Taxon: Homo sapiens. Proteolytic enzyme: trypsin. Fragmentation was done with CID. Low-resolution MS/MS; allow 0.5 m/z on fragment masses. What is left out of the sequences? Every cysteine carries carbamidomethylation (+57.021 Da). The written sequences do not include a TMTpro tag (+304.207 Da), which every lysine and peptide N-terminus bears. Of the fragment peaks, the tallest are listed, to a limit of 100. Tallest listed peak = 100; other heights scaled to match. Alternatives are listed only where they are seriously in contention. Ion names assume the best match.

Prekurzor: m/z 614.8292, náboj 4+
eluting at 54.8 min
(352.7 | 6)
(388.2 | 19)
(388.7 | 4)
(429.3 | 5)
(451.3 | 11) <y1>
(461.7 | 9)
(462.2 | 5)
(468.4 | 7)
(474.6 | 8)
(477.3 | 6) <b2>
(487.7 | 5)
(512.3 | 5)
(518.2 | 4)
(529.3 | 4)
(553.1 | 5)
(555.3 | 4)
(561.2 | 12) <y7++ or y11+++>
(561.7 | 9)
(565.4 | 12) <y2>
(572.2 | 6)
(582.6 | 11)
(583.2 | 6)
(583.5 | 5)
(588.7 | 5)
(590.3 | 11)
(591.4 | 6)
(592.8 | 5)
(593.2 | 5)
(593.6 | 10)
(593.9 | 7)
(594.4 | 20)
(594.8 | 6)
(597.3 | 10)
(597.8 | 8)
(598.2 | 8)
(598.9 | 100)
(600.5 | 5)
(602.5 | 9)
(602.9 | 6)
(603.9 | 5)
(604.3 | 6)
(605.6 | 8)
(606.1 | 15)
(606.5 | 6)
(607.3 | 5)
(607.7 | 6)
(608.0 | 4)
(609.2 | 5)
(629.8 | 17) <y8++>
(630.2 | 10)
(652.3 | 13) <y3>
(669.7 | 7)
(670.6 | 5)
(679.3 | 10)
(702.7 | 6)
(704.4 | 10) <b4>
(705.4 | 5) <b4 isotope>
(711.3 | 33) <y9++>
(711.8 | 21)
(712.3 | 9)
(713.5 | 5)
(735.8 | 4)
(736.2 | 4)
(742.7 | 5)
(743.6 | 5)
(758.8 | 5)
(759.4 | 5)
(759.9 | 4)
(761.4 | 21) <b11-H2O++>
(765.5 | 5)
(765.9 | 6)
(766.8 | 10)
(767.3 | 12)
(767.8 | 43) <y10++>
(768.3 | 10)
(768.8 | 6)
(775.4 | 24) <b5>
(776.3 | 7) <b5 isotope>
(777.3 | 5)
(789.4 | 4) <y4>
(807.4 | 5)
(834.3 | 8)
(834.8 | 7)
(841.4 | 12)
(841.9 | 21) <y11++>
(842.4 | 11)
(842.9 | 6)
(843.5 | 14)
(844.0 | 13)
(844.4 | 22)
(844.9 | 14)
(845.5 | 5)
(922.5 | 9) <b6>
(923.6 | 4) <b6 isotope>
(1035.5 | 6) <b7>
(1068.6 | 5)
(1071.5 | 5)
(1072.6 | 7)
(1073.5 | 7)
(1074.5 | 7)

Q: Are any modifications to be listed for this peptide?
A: Yes. To report: oxidation on M10.

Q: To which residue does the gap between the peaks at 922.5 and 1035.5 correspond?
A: Subtraction gives 113.0, which matches the residue mass of leucine or isoleucine (L/I) (113.1).

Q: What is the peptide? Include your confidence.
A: ATLNAFLYHM(+15.99)GQHSNK, firm

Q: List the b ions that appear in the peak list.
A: b2, b4, b5, b6 and b7.

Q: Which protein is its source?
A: ATPase family AAA domain-containing protein 3B (ATAD3B, Q5T9A4), residues 431 to 446.

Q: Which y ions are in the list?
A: y1, y2, y3, y4, y8, y9, y10 and y11.